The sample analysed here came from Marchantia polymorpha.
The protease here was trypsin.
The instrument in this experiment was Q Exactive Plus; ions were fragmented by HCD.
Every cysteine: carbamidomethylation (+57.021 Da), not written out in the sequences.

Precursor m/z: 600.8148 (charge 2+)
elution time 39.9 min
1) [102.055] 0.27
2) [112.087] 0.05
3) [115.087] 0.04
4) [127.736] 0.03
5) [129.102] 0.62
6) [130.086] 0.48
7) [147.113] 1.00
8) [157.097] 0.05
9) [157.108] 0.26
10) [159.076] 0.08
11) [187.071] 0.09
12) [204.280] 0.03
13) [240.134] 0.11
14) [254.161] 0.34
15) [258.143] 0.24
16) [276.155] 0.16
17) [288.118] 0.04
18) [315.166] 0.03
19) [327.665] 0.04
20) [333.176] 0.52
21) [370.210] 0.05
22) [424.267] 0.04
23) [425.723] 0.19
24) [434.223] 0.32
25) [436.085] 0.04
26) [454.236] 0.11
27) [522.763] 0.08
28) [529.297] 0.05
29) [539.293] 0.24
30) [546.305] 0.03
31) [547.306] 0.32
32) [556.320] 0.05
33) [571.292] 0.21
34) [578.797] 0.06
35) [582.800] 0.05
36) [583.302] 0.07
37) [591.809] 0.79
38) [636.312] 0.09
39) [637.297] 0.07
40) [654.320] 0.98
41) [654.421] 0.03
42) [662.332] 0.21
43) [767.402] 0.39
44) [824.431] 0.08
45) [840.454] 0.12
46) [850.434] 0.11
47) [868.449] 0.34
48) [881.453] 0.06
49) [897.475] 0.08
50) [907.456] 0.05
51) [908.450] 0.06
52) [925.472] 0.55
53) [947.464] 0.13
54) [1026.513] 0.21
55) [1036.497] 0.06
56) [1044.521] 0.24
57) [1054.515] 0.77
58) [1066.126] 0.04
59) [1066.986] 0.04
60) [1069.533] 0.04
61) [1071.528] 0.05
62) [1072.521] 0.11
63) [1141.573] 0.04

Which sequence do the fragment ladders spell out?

The precursor ion (m/z 600.8148, charge 2+) has a neutral mass of 1199.615 Da.

y series | from C-terminus | start H2O + H+ (19.018):
y1 147.113: +128.095 = K
y2 276.155: +129.042 = E
y3 333.176: +57.021 = G
y4 434.223: +101.047 = T
y5 547.306: +113.083 = L/I
y6 662.332: +115.026 = D
y 947.464: +285.132 = a gap consistent with E + R, or V + W
y 1044.521: +97.057 = P
Difference between MH+ and the last y ion: 156.10 = R

Reading from the N-terminal end, the b series starts at a proton (1.007):
b2 254.161: +253.154 = a gap consistent with P + R
b4 424.267: +170.106 = a gap consistent with A + V, or G + L/I
b5 539.293: +115.026 = D
b6 654.320: +115.027 = D
b7 767.402: +113.082 = L/I
b8 868.449: +101.047 = T
b9 925.472: +57.023 = G
b10 1054.515: +129.043 = E
Remainder from the last b ion to MH+ minus water: 128.10 = K

These singly charged ions give only part of the sequence: RP<gap 170.106>DDLTGEK. I and L are not distinguished.

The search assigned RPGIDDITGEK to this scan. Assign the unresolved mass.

170.106 = GI (calculated 170.106)
Its calculated mass is 1199.615 Da, and the precursor gives 1199.615.

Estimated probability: 99%
Explained peaks: 147.11 is y1, 654.32 is b6, 591.81 is precursor-H2O^2, 1054.52 is b10, 129.10 is y1-H2O, 925.47 is b9, 333.18 is y3, 130.09 is y1-NH3, 767.40 is b7, 254.16 is b2, 868.45 is b8, 434.22 is y4, 547.31 is y5, 102.06 is imm. E, 1044.52 is y10, 258.14 is y2-H2O, 539.29 is b5, 1026.51 is y10-H2O, 662.33 is y6, 425.72 is b8-H2O^2, 276.16 is y2, 947.46 is y9, 840.45 is a8, 850.43 is b8-H2O, 454.24 is b9-H2O^2, 187.07 is int. GE, 636.31 is b6-H2O, 522.76 is y10^2, 159.08 is int. TG, 897.48 is a9, 637.30 is b6-NH3, 1036.50 is b10-H2O, 908.45 is b9-NH3, 112.09 is imm. R-NH3, 907.46 is b9-H2O, 529.30 is y5-H2O, 327.67 is b6^2, 424.27 is b4, 288.12 is int. TGE, 315.17 is y3-H2O